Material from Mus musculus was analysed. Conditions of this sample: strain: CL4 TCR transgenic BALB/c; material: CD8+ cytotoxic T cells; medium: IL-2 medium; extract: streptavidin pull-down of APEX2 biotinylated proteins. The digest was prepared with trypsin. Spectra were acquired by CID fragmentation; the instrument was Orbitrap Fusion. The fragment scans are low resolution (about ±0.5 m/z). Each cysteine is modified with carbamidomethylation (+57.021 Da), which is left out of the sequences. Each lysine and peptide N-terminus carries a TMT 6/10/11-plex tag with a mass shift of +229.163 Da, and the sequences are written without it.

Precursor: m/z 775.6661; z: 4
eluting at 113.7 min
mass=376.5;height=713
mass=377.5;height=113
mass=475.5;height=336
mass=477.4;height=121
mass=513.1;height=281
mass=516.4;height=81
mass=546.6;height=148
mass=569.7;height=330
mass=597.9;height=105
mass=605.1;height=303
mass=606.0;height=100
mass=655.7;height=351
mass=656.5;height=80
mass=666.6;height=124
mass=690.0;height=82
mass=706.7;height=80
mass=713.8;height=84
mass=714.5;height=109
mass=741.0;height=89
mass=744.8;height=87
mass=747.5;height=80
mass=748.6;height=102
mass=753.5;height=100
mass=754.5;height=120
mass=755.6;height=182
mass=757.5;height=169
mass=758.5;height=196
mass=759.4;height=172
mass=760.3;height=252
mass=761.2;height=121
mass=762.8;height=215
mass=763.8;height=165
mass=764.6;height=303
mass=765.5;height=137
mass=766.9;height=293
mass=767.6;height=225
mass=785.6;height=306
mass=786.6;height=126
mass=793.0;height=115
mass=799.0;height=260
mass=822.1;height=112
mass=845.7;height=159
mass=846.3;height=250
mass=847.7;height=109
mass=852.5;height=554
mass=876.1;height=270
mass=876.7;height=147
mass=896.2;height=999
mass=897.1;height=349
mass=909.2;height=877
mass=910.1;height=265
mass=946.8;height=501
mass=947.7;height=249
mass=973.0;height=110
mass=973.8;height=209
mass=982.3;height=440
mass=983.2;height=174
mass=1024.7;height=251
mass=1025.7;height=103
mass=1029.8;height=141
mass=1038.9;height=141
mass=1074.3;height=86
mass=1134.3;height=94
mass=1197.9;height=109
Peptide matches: {"IIEEAPAAIATPAVFEHM[Oxidation]EQCAVK": 0.98}
Modified residues: oxidation on M18 | Calculated mass: 3098.6186 Da | Precursor error: +5.4 ppm | Bond coverage: 12 of 23 | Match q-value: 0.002 | From protein: Acetyl-CoA carboxylase 1 (Acaca, Q5SWU9) | Location: 386-409 | Taxon: Mus musculus | Observed mass: 3098.635 Da
Assigned peaks:
376.5	y1
377.5	y1 M+1
475.5	y2
546.6	y3
569.7	b9++
605.1	b10++
706.7	y4
714.5	b4
767.6	b5-H2O
785.6	b5
786.6	b5 M+1
847.7	y12++
896.2	y13++
946.8	y14++
982.3	y15++
1024.7	b8
1025.7	b8 M+1
1038.9	y16++
1074.3	y17++
1197.9	b20++